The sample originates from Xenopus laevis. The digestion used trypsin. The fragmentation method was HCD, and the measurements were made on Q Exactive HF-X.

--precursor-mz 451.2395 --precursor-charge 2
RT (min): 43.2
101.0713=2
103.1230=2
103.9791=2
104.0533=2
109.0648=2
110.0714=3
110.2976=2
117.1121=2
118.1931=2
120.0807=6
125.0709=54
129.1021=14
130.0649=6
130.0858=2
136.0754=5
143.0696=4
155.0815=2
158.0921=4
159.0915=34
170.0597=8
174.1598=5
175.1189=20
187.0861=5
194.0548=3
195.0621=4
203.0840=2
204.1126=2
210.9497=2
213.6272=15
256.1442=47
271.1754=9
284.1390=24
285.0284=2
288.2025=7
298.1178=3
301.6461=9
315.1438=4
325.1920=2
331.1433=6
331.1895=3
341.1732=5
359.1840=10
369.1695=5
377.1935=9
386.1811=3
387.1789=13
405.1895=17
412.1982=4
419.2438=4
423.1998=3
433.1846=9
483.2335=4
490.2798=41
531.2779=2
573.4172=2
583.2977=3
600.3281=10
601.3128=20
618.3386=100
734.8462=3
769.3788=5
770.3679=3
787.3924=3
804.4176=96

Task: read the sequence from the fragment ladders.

Precursor m/z 451.2395 at 2+ works out to 900.464 Da neutral mass.

y series, reading in from the C-terminus, initial value water plus a proton (19.018):
y1 175.1189: +156.1011 = R
y2 288.2025: +113.0836 = L/I
y3 419.2438: +131.0413 = M
y4 490.2798: +71.0360 = A
y5 618.3386: +128.0588 = Q
y6 804.4176: +186.0790 = W
Spacing between the final y ion and MH+: 97.05 = P

b series read N-terminus first; origin at a proton (1.007):
b2 284.1390: +283.1317 = a gap (could be P + W, in either order)
b3 412.1982: +128.0592 = Q
b4 483.2335: +71.0353 = A
Delta (MH+ - H2O - last b): 400.23 = an unread stretch

The matched sequence, PWQAMLR, has a theoretical mass of 900.464 Da. The mass differences alone cannot distinguish L from I.

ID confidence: 0.99
Marked peaks:
y1: 175.1189
y2: 288.2025
y3: 419.2438
y4: 490.2798
y5: 618.3386
y6: 804.4176
b2: 284.1390
b3: 412.1982
b4: 483.2335
y1-17: 158.0921
y2-17: 271.1754
y5-17: 601.3128
y6-17: 787.3924
a2: 256.1442
int. AM: 203.0840
int. WQ: 315.1438
int. QAM: 331.1433
int. WQA: 386.1811
imm. Q: 101.0713
imm. M: 104.0533
imm. W: 159.0915